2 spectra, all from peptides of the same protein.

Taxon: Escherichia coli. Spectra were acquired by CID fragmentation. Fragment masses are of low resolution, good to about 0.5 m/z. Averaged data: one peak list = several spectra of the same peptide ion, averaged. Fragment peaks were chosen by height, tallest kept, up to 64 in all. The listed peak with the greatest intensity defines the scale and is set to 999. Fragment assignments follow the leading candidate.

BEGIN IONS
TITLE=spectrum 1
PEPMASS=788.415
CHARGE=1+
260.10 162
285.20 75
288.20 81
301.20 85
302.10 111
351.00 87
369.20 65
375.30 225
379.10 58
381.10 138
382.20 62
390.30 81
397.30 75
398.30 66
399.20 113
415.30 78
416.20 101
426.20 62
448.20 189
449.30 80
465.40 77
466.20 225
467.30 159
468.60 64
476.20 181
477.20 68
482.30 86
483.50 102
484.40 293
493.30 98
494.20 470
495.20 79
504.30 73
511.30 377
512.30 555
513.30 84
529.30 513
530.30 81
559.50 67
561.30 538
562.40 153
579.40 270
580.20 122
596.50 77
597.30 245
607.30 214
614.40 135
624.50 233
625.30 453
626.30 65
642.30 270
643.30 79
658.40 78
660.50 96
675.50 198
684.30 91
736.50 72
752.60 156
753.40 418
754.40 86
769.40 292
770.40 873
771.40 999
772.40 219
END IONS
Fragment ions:
375.30 → y3
504.30 → y4
561.30 → y5
529.30 → b5
642.30 → b6
511.30 → b5-H2O
625.30 → b6-NH3
614.40 → a6
770.40 → precursor-H2O
771.40 → precursor-NH3
530.30 → b5 M+1
562.40 → y5 M+1
626.30 → b6-NH3 M+1
643.30 → b6 M+1
Interpretation: LNGEDLK
Posterior probability: 99%

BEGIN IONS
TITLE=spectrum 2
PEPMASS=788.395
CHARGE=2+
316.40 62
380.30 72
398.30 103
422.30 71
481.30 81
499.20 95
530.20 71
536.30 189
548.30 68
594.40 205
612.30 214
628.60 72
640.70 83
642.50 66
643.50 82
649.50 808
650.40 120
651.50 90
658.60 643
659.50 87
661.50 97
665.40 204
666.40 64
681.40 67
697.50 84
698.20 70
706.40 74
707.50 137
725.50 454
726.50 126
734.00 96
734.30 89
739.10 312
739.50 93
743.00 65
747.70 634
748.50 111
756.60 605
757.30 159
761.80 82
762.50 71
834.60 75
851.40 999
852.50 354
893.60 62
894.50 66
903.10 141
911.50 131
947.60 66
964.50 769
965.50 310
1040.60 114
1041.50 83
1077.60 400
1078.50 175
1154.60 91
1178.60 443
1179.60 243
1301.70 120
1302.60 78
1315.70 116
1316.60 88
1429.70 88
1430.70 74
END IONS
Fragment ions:
422.30 → y3
536.30 → y4
665.40 → y5
851.40 → y7
964.50 → y8
1077.60 → y9
1178.60 → y10
1315.70 → y11
658.60 → y11^2+
398.30 → b3
499.20 → b4
612.30 → b5
725.50 → b6
911.50 → b8
1040.60 → b9
1154.60 → b10
1301.70 → b11
1429.70 → b12
947.60 → y8-NH3
649.50 → y11-H2O^2+
380.30 → b3-H2O
481.30 → b4-H2O
594.40 → b5-H2O
707.50 → b6-H2O
893.60 → b8-H2O
894.50 → b8-NH3
666.40 → y5 M+1
726.50 → b6 M+1
852.50 → y7 M+1
965.50 → y8 M+1
1041.50 → b9 M+1
1078.50 → y9 M+1
1179.60 → y10 M+1
1302.60 → b11 M+1
1316.60 → y11 M+1
1430.70 → b12 M+1
Interpretation: M[Oxidation]IHTLLGEENFQK
Posterior probability: 99%

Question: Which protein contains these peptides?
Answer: Aminopeptidase N (pepN, P04825).

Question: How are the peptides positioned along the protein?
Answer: LNGEDLK (54-60), MIHTLLGEENFQK (390-402).

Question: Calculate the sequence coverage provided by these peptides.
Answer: 20/870 residues (2%).